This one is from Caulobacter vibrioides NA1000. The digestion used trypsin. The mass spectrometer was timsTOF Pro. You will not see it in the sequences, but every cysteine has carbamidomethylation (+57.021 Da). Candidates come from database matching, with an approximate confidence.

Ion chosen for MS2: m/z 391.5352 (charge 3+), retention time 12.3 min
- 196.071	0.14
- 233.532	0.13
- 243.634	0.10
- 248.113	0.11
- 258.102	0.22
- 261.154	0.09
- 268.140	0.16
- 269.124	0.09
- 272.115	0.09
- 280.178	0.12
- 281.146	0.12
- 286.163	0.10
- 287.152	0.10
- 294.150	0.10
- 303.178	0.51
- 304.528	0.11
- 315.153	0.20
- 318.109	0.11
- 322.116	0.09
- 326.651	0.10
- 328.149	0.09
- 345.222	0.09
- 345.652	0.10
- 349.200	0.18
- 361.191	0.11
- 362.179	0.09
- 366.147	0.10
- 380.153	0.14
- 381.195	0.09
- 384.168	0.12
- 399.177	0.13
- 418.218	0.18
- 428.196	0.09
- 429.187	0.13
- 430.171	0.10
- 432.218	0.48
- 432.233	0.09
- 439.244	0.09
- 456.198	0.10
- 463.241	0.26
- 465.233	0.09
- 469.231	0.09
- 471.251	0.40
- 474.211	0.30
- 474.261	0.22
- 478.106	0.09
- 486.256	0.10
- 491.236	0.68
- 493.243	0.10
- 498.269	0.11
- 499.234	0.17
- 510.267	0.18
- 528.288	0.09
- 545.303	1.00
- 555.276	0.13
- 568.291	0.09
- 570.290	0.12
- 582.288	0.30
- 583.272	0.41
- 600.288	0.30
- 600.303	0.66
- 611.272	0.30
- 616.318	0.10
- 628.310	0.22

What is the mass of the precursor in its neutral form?
First m/z − 1.00728, then × 3: 1171.584 Da.

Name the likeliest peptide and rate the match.
GRYNHLEQR, 0.98

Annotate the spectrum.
[(303.18, "y2"), (349.20, "a3"), (432.22, "y3"), (463.24, "a4"), (474.21, "b4-NH3"), (491.24, "b4"), (528.29, "y4-NH3"), (545.30, "y4"), (611.27, "b5-NH3")]

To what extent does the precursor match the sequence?
The theoretical value, m/z 391.5355, yields a relative error of -0.8 ppm.

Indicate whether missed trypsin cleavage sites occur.
Total missed: 1 (after R2).

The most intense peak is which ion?
Peak at m/z 545.303, assigned y4: the last 4 residues (LEQR), charge 1+.

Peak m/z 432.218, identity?
The peak at m/z 432.218 is the ion y3, which here means the last 3 residues (EQR), charge 1+.